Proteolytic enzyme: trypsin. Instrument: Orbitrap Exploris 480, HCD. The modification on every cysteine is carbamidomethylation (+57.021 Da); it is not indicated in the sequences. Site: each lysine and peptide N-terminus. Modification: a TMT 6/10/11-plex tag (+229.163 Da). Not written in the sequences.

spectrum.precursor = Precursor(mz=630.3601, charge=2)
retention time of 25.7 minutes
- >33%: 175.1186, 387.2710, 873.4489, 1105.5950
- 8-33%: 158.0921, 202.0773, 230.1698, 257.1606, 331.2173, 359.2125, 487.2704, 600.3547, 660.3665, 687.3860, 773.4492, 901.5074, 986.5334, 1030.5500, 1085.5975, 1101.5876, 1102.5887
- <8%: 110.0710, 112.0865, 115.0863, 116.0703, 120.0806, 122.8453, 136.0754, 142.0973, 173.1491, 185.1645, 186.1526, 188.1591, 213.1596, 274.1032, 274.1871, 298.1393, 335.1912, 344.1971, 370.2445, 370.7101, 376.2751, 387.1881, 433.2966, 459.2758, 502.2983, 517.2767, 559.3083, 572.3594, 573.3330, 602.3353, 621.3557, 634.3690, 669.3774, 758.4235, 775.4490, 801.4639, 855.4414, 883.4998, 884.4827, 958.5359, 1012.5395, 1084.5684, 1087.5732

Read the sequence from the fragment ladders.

Since the precursor at m/z 630.3601 has charge 2+, its neutral mass is 1258.706 Da.

y-ion series, C-terminus onward, starting at 19.018 (water plus a proton):
y1 175.1186: +156.1008 = R
y2 274.1871: +99.0685 = V
y3 387.2710: +113.0839 = L/I
y4 502.2983: +115.0273 = D
y5 573.3330: +71.0347 = A
y6 660.3665: +87.0335 = S
y7 773.4492: +113.0827 = L/I
y8 901.5074: +128.0582 = Q
From the last y ion up to MH+: 358.21 = E with the terminal +229.16

b ladder from the N-terminus, baseline proton = 1.007:
b1 359.2125: +358.2052 = E with the terminal +229.16
b2 487.2704: +128.0579 = Q
b3 600.3547: +113.0843 = L/I
b4 687.3860: +87.0313 = S
b5 758.4235: +71.0375 = A
b6 873.4489: +115.0254 = D
b7 986.5334: +113.0845 = L/I
b8 1085.5975: +99.0641 = V
Going from the last b ion to the whole peptide (MH+ minus water): 156.10 = R

The matched peptide is EQLSADLVR, calculated mass 1258.708 Da. The mass differences alone cannot distinguish L from I.

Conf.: confident
Peak assignments: Imm-R-NH3 = 112.0865, y1-NH3 = 158.0921, y1 = 175.1186, int. LV-CO = 185.1645, int. LV = 213.1596, whole tag = 230.1698, y2-NH3 = 257.1606, int. SAD = 274.1032, y2 = 274.1871, a1 = 331.2173, b1 = 359.2125, y3-NH3 = 370.2445, int. LSAD = 387.1881, y3 = 387.2710, a2 = 459.2758, b2 = 487.2704, y4 = 502.2983, a3 = 572.3594, y5 = 573.3330, b3 = 600.3547, precursor-H2O 2+ = 621.3557, y6 = 660.3665, b4-H2O = 669.3774, b4 = 687.3860, b5 = 758.4235, y7 = 773.4492, b6-H2O = 855.4414, b6 = 873.4489, y8-H2O = 883.4998, y8-NH3 = 884.4827, y8 = 901.5074, a7 = 958.5359, b7 = 986.5334, b8 = 1085.5975